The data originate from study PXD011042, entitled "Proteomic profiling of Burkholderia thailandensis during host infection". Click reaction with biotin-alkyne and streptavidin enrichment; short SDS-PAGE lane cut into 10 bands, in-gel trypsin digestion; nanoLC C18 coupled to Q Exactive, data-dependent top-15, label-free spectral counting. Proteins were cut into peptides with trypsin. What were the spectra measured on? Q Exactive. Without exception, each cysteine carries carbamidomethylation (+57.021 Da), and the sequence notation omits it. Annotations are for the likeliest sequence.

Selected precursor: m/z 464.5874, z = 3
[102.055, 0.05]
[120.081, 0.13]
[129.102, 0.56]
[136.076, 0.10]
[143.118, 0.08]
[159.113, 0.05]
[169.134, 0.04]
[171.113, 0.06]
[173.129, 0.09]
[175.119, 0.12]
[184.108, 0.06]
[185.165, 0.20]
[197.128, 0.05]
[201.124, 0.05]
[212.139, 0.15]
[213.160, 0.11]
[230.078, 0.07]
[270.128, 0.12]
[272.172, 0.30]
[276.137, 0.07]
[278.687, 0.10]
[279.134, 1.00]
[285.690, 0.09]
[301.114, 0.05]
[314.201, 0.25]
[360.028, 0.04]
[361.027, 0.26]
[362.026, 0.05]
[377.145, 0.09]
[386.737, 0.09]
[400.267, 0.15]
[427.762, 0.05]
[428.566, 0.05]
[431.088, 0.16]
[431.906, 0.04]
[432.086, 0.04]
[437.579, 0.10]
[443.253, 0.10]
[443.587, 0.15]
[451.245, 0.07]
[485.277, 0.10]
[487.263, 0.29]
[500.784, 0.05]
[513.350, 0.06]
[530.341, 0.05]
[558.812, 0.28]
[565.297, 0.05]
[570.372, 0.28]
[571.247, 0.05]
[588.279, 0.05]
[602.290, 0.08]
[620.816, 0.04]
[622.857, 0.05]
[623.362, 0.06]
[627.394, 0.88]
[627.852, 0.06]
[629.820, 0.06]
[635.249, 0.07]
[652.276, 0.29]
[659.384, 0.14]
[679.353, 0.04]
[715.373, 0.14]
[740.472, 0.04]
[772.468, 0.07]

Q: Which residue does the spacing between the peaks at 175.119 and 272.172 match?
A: The spacing comes out at 97.053. That corresponds to proline (P), residue mass 97.053.

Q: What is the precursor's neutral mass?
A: Result 1390.740 Da; calc: (m/z − 1.00728) × 3.

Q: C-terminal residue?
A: Arginine [R].

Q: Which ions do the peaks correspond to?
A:
175.119,y1 +R
272.172,y2 +P
400.267,y3 +K
513.350,y4 +L
570.372,y5 +G
285.690,y5^2
627.394,y6 +G
314.201,y6^2
740.472,y7 +I
427.762,y8^2 +N
485.277,y9^2 +D
558.812,y10^2 +F
622.857,y11^2 +K
276.137,b2 +M[+15.9949]K
652.276,b5 +FDN
212.139,b2-64
588.279,b5-64
635.249,b5-17
443.253,parent-64^3
377.145,int(FDN)
120.081,Imm-F
443.587,parent-64^3 13C
623.362,y11^2 13C

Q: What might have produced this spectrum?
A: M[+15.9949]KFDNIGGLKPR, secure, 99%

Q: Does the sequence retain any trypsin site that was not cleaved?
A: 1; cleavage was missed after K2.